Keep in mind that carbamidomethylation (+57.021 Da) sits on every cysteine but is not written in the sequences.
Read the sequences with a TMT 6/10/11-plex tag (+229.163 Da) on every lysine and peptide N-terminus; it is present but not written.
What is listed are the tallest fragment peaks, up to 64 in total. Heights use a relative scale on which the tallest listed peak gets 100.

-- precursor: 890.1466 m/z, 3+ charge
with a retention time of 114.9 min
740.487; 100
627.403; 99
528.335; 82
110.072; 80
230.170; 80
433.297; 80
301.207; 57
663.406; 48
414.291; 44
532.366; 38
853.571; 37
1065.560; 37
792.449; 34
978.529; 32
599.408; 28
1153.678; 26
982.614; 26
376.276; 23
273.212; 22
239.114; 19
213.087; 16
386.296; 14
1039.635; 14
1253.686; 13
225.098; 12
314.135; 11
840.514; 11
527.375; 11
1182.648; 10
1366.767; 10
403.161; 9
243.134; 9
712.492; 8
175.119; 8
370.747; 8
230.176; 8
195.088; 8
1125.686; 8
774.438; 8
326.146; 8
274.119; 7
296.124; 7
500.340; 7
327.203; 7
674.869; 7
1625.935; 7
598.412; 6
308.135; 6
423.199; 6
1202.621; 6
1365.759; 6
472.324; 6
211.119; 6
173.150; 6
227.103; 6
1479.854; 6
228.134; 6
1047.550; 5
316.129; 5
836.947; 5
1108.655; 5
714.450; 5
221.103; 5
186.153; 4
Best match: AINVLLEGNPDTHSWEMVGK
ID confidence: secure
Theoretical neutral mass: 2667.4096 Da
Mass error: +3.1 ppm
Intensity explained: 89%
Backbone bonds with an ion: 18 of 19
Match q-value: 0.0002
Measured neutral mass: 2667.418 Da
Identified fragments: 110.07 immonium H, 211.12 int. TH-CO, 213.09 int. PD, 221.10 int. TH-H2O, 225.10 int. HS, 228.13 int. IN, 230.17 whole tag, 239.11 int. TH, 243.13 int. LE, 273.21 a1, 274.12 int. SW, 296.12 int. PDT-H2O, 301.21 b1, 308.14 int. THS-H2O, 314.14 int. PDT, 316.13 int. WE, 326.15 int. THS, 327.20 int. INV, 376.28 y1, 386.30 a2, 403.16 int. SWE, 414.29 b2, 433.30 y2, 500.34 a3, 528.34 b3, 532.37 y3, 599.41 a4, 627.40 b4, 663.41 y4, 712.49 a5, 740.49 b5, 774.44 y5-H2O, 792.45 y5, 836.95 b14-H2O++, 853.57 b6, 978.53 y6, 982.61 b7, 1039.64 b8, 1047.55 y7-H2O, 1065.56 y7, 1125.69 a9, 1153.68 b9, 1202.62 y8, 1365.76 b11
Likely co-fragmented peptide: ALIAGGGAPEIELALR, charge 2, m/z 890.53; its peaks: 175.12 y1, 472.32 y4, 527.38 b3, 598.41 b4, 714.45 y6, 840.51 b8, 1182.65 y12, 1253.69 y13, 1366.77 y14, 1479.85 y15

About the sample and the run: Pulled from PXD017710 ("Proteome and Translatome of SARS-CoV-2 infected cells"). Source organism: Homo sapiens. Sample details: run type: fraction series; material: cells; fraction: 5. Cleaved with trypsin. Spectra were acquired by HCD fragmentation; the instrument was Q Exactive HF.